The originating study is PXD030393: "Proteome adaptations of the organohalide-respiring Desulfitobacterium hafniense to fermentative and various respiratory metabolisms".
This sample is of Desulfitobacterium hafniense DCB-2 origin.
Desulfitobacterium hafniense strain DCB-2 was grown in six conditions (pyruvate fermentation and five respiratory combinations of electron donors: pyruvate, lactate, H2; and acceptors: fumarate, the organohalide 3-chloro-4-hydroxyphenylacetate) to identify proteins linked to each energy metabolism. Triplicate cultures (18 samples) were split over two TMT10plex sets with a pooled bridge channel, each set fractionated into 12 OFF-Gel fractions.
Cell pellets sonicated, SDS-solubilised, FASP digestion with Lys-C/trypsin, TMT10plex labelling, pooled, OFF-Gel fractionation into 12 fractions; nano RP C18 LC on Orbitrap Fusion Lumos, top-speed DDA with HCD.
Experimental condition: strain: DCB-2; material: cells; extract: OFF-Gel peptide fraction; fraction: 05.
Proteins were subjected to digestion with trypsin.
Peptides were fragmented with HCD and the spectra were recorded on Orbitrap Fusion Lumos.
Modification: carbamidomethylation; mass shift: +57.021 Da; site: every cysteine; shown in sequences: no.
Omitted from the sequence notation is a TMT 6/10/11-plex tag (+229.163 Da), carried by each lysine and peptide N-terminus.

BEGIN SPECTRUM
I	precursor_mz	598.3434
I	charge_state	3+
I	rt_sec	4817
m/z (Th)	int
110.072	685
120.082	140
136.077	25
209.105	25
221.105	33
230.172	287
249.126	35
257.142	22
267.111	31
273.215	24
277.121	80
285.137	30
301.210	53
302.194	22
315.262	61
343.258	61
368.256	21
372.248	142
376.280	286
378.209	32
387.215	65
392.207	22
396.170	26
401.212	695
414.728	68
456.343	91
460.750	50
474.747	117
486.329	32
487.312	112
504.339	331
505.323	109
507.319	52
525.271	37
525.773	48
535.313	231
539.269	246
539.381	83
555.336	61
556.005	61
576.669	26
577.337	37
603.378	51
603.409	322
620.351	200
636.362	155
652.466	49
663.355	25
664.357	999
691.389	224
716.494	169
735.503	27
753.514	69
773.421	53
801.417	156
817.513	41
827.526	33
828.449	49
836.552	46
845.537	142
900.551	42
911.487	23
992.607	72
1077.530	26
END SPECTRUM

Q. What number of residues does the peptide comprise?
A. Residue count: 11.

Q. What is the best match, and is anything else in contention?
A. AAYEHFEIVQK, confident

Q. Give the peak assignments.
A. 376.280 (y1); 504.339 (y2); 603.409 (y3); 716.494 (y4); 845.537 (y5); 992.607 (y6); 301.210 (b1); 372.248 (b2); 535.313 (b3); 664.357 (b4); 801.417 (b5); 401.212 (b5++); 474.747 (b6++); 1077.530 (b7); 539.269 (b7++); 486.329 (y2-H2O); 487.312 (y2-NH3); 827.526 (y5-H2O); 392.207 (b5-H2O++); 273.215 (a1); 507.319 (a3); 636.362 (a4); 773.421 (a5); 249.126 (internal FE-CO); 257.142 (internal HF-CO); 267.111 (internal EH); 277.121 (internal FE); 285.137 (internal HF); 110.072 (Imm-H); 120.082 (Imm-F); 136.077 (Imm-Y); 230.172 (intact tag)

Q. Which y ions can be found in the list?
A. y1, y2, y3, y4, y5 and y6.

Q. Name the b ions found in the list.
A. b1, b2, b3, b4, b5, b6 and b7.